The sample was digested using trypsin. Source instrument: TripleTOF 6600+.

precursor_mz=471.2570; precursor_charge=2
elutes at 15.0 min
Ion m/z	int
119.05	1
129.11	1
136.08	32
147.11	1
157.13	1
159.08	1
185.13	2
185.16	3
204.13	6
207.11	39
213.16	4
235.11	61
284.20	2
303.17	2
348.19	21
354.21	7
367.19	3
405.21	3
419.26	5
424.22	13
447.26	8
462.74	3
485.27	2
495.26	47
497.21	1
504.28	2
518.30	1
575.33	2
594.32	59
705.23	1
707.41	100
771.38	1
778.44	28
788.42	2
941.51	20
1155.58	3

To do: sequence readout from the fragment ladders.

The precursor is at m/z 471.2570, its charge is 2+, and its neutral mass is 940.499 Da.

y ladder from the C-terminus, baseline water + proton = 19.018:
y2 204.13: +185.11 = possibly G + K (order not shown)
y3 367.19: +163.06 = Y
y4 424.22: +57.03 = G
y5 495.26: +71.04 = A
y6 594.32: +99.06 = V
y7 707.41: +113.09 = L/I
y8 778.44: +71.03 = A
From the final y ion to the whole peptide (MH+): 163.07 = Y

b series from the N-terminal end, starting value H+ (1.007):
b2 235.11: +234.10 = possibly A + Y, or F + S, or H + P (order not shown)
b3 348.19: +113.08 = L/I
b4 447.26: +99.07 = V
b5 518.30: +71.04 = A
b6 575.33: +57.03 = G
Whole peptide (MH+, less water) minus the last b ion: 348.17 = a gap that this step does not resolve

Together the steps give YALVAGY<185.11>, with each open stretch written as its mass. Leu and Ile weigh the same, so both are written L.

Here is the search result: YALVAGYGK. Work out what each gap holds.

- GK: calculated 185.116, observed 185.11
The peptide's calculated mass is 940.502 Da.

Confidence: confident, 99%
Ion assignments: {"immonium Y": 136.08, "int(AL)": 185.13, "y2": 204.13, "a2": 207.11, "int(LV)": 213.16, "b2": 235.11, "int(ALV)": 284.20, "b3": 348.19, "y7(2+)": 354.21, "y3": 367.19, "a4": 419.26, "y4": 424.22, "b4": 447.26, "precursor-17(2+)": 462.74, "y5": 495.26, "b5": 518.30, "b6": 575.33, "y6": 594.32, "y7": 707.41, "y8": 778.44, "precursor": 941.51}